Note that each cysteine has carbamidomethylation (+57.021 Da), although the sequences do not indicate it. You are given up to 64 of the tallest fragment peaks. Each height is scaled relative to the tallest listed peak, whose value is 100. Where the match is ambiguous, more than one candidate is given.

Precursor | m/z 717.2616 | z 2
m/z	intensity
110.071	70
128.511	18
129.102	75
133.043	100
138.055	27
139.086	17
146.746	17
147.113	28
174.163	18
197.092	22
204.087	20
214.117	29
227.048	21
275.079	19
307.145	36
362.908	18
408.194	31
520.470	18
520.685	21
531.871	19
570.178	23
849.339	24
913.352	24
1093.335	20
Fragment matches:
y1-H2O 129.102
Imm-C(cam) 133.043
y1 147.113
b2-NH3 197.092
b2 214.117
y2 307.145
y3 408.194
y7-CH4SO 849.339
y7 913.352
Candidate: VNCM(+15.99)DNEM(+15.99)TCK
Assignment confidence: 0.99
Calculated mass: 1432.5091 Da; Bonds covered: 5 of 10; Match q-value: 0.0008

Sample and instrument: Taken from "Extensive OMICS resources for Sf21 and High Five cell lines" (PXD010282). Species listed for the study: Spodoptera frugiperda and Trichoplusia ni. Sample details: strain: Sf21; material: cells; extract: tryptic peptides, high pH reversed-phase prefractionated; method: MaxQuant Andromeda peak list, HCD FTMS. Proteins were digested with trypsin. Charge deconvolution was applied to those fragments whose charge was readable.